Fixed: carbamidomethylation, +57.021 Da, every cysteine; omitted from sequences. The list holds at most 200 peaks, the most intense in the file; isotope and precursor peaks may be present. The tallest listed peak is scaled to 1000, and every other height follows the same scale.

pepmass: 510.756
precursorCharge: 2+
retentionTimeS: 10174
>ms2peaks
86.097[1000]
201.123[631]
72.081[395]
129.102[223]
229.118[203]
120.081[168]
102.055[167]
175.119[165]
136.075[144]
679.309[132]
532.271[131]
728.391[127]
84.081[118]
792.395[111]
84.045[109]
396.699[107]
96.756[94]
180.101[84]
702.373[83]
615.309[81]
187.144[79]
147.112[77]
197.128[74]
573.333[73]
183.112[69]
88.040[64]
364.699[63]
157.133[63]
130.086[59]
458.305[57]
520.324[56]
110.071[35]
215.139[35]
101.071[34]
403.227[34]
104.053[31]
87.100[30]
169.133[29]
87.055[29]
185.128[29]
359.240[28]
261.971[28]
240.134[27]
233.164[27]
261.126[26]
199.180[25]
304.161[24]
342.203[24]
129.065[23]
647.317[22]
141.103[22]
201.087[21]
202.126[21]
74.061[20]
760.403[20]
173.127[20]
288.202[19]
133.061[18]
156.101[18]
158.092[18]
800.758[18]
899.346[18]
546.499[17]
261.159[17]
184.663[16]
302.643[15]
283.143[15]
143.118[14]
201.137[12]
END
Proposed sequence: DILM(ox)EVER
Assignment confidence: 99%
Alternative assignments: none
Explained intensity: 63%; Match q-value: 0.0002; From protein: T-complex protein 1 subunit gamma (TRIADDRAFT_50033, B3RS97); Precursor neutral mass: 1019.497 Da
Fragment annotation:
72.081 → imm V
84.045 → imm E-H2O
86.097 → imm L/I
87.100 → imm L/I M+1
88.040 → a1+
102.055 → imm E
104.053 → imm M
158.092 → y1-NH3+
175.119 → y1+
201.123 → a2+
202.126 → a2+ M+1
229.118 → b2+
261.126 → internal LM(ox)
304.161 → y2+
342.203 → b3+
364.699 → y6-CH4SO++
396.699 → y6++
403.227 → y3+
532.271 → y4+
615.309 → y5-CH4SO+
679.309 → y5+
728.391 → y6-CH4SO+
792.395 → y6+
Probably co-isolated: IDSTANEVEDVAIR (3+, m/z 511.26): y2+ 288.202, y3+ 359.240, y4+ 458.305, y5+ 573.333, y6+ 702.373

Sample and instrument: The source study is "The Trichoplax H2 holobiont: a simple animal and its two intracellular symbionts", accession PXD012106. Sampled organism(s): Trichoplax sp. H2. Recorded for this sample: material: whole animals. The digest was prepared with trypsin. Mass spectrometer: Q Exactive. Fragmentation method: HCD.